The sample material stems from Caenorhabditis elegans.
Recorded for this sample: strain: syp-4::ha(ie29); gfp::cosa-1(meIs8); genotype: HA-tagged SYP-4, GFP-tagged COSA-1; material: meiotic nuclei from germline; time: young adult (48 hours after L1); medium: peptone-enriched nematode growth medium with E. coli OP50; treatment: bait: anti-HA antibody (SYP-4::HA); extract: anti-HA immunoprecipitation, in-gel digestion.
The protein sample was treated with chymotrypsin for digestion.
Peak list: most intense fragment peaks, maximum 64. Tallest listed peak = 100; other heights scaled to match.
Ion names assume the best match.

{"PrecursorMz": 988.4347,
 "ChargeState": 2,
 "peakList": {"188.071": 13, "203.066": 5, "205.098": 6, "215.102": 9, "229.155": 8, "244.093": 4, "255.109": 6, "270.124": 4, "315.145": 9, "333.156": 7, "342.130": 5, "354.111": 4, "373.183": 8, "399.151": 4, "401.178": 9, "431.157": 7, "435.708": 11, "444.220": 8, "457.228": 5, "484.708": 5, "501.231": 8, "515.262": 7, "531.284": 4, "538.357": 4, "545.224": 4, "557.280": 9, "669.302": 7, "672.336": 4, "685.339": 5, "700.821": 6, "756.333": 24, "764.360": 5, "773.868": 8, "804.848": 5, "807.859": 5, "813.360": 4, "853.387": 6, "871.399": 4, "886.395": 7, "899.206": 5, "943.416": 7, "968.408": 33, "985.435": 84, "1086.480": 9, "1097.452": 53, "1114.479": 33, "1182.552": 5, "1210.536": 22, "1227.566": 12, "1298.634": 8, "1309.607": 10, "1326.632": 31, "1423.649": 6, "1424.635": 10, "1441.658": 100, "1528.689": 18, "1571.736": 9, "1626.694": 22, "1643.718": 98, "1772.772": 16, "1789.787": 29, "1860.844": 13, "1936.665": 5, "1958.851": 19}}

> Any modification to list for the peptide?
No, nothing to report.

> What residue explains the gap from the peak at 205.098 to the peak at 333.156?
The spacing of 128.058 matches glutamine (Q), whose residue mass is 128.059.

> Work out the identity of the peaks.
203.066 int DS
205.098 y1
215.102 int VD
244.093 int DQ
255.109 b2-NH3
315.145 y2-H2O
333.156 y2
342.130 int PDE
373.183 a3
401.178 b3
431.157 y3-NH3
457.228 int DEIV
484.708 b8-NH3++
557.280 b4
669.302 b5-NH3
756.333 b6-NH3
813.360 b14-H2O++
853.387 b7-NH3
886.395 b15++
968.408 b8-NH3
985.435 b8
1086.480 a9
1097.452 b9-NH3
1114.479 b9
1210.536 b10-NH3
1227.566 b10
1298.634 a11
1309.607 b11-NH3
1326.632 b11
1423.649 b12-H2O
1424.635 b12-NH3
1441.658 b12
1528.689 b13
1626.694 b14-NH3
1643.718 b14
1860.844 y15

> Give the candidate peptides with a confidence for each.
{"DRERESPDEIVDSDQW": 0.99}

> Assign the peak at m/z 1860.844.
mz=1860.844; ion=y15; description=the last 15 residues (RERESPDEIVDSDQW), charge 1+

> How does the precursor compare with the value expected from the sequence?
Calc. m/z 988.4350, error -0.3 ppm.

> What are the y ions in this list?
y1, y2 and y15.